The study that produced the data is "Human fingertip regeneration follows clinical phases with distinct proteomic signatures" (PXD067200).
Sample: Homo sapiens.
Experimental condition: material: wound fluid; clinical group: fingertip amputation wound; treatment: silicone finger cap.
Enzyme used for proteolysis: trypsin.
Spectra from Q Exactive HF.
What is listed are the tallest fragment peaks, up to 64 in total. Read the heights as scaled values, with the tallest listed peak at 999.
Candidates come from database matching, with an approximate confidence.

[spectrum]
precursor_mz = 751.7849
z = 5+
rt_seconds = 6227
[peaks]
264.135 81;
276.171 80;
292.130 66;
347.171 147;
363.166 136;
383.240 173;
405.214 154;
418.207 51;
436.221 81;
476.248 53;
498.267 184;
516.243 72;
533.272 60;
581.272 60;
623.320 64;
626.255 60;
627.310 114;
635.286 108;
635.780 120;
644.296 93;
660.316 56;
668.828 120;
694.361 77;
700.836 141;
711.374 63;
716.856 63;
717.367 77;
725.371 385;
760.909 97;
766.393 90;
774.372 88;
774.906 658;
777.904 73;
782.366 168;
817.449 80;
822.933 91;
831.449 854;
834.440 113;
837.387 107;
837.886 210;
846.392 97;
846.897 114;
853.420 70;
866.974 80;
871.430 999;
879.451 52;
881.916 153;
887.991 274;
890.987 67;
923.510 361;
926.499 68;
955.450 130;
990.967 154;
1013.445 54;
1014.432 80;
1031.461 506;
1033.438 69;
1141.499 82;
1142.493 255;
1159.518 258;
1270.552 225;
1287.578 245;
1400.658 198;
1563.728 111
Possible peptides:
1. FKDLGEENFK(+57.02)ALVLIAFAQYLQQC(+57.02)PFEDHVK: low
2. FKDLGE(+57.02)ENFKALVLIAFAQYLQQC(+57.02)PFEDHVK: very low
3. FKDLGEE(+57.02)NFKALVLIAFAQYLQQC(+57.02)PFEDHVK: very low
4. FKD(+57.02)LGEENFKALVLIAFAQYLQQC(+57.02)PFEDHVK: very low
The doubt is over which residue is modified.
What each peak is (top candidate): y7 at 871.43; b14 2+ at 831.45; b13 2+ at 774.91; y8 at 1031.46; b12 2+ at 725.37; b16 2+ at 923.51; b15 2+ at 887.99; y9 at 1159.52; y9-NH3 at 1142.49; y10 at 1287.58; y10-NH3 at 1270.55; y13-NH3 2+ at 837.89; y11 at 1400.66; y4 at 498.27; y3 at 383.24; y12 2+ at 782.37; y16 2+ at 990.97; internal QYL at 405.21; y14 2+ at 881.92; internal FAQ at 347.17; y11 2+ at 700.84; internal AQY at 363.17; y15 2+ at 955.45; y10-NH3 2+ at 635.78; b11 2+ at 668.83; y5 at 627.31; y13 2+ 13C at 846.90; y12 at 1563.73; y10-H2O 2+ at 635.29; y13-H2O 2+ at 837.39; y13 2+ at 846.39; y10 2+ at 644.30; b14-NH3 2+ at 822.93; b13-NH3 2+ at 766.39; y6 at 774.37; y9-H2O at 1141.50; internal QY-CO at 264.14; y7 2+ at 436.22; b2 at 276.17; y8-NH3 at 1014.43; y7-H2O at 853.42; internal QY at 292.13; b12-NH3 2+ at 716.86; internal PFEDH at 626.26; internal QYLQ at 533.27; b11-NH3 2+ at 660.32; y8-H2O at 1013.45; internal AQYL at 476.25; internal AFAQ at 418.21